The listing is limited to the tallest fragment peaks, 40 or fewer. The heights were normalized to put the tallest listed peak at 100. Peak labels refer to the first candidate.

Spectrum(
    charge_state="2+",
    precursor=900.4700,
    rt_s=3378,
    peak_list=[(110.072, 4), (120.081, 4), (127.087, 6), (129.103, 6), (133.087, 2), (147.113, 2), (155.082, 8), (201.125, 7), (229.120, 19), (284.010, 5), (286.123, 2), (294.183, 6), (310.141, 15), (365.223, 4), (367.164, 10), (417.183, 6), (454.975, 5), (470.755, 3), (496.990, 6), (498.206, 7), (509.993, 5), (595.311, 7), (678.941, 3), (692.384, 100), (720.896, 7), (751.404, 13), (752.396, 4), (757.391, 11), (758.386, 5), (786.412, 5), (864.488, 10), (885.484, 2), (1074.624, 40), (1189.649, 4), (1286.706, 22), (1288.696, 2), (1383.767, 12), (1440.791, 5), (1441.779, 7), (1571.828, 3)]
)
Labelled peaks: imm F 120.081; int GP-CO 127.087; y1-H2O 129.103; y1 147.113; int GP 155.082; a2 201.125; b2 229.120; int MGP 286.123; y2 294.183; int PPD 310.141; y3 365.223; int GPPD 367.164; b4 417.183; y5 595.311; y13 2+ 692.384; y14 2+ 720.896; y7 751.404; y15 2+ 786.412; y8 864.488; y10 1074.624; y11 1189.649; y12 1286.706; y13 1383.767; y14 1440.791; y15 1571.828
Proposed peptide: VEMGPPDPILGVTEAFK
P(correct): 99%
PTMs: none | Monoisotopic mass: 1798.9175 Da | Error: +4.4 ppm | Share of listed intensity explained: 82% | Protein: Aspartate aminotransferase, mitochondrial (GOT2, P00505) | Stretches of unproven order: V1-E2, P8-I9, G11-V12, T13-E14

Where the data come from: Species of origin: Homo sapiens. How were the ions fragmented? By HCD.